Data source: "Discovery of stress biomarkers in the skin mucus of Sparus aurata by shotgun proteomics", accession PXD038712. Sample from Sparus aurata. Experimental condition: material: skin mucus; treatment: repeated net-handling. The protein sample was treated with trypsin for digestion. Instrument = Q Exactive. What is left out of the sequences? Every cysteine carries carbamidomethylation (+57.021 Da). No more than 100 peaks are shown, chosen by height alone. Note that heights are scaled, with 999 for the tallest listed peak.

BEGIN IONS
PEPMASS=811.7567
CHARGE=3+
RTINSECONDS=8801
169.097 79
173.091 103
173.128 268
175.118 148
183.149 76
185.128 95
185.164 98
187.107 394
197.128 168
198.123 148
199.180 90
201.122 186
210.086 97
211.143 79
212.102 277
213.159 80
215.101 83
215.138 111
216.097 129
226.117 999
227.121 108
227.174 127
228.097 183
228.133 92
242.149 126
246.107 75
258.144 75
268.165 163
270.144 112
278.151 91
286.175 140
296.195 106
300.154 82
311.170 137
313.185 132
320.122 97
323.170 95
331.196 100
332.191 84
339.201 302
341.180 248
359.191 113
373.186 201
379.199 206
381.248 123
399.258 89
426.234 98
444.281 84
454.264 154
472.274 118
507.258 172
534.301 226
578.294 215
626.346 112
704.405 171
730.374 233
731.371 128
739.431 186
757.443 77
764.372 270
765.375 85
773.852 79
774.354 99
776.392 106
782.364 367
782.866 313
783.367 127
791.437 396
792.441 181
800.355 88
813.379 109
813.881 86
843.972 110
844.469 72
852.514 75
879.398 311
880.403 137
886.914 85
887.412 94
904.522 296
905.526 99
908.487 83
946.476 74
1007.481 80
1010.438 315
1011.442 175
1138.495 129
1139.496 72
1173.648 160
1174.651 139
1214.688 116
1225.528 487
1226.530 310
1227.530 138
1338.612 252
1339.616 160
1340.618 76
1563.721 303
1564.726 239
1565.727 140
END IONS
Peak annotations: y2 278.151 | y3 379.199 | y4 507.258 | y5 578.294 | y6 764.372 | y7 879.398 | y8 1010.438 | y9 1138.495 | y10 1225.528 | y11 1338.612 | y13 1563.721 | y13 2+ 782.364 | b3 246.107 | b4 359.191 | b5 472.274 | b8 757.443 | y13-NH3 2+ 773.852 | b3-H2O 228.097 | b4-H2O 341.180 | b5-H2O 454.264 | b8-H2O 739.431 | b9-H2O 852.514 | a4 331.196 | a5 444.281 | internal LTA-H2O 268.165 | internal LTA 286.175 | internal IPQ 339.201 | internal LLTA 399.258 | internal PQIS 426.234 | y6 M+1 765.375 | y13-NH3 2+ M+1 774.354 | y13 2+ M+1 782.866 | y13 2+ M+2 783.367 | y7 M+1 880.403 | y8 M+1 1011.442 | y9 M+1 1139.496 | y10 M+1 1226.530 | y10 M+2 1227.530 | y11 M+1 1339.616 | y11 M+2 1340.618 | y13 M+1 1564.726 | y13 M+2 1565.727
Proposed sequence: ASSILLTAIPQISQMDWAQTMK - very high
Modifications: none; Elemental formula: C107H177N27O33S2; Explained intensity: 46%; Observed mass: 2432.248 Da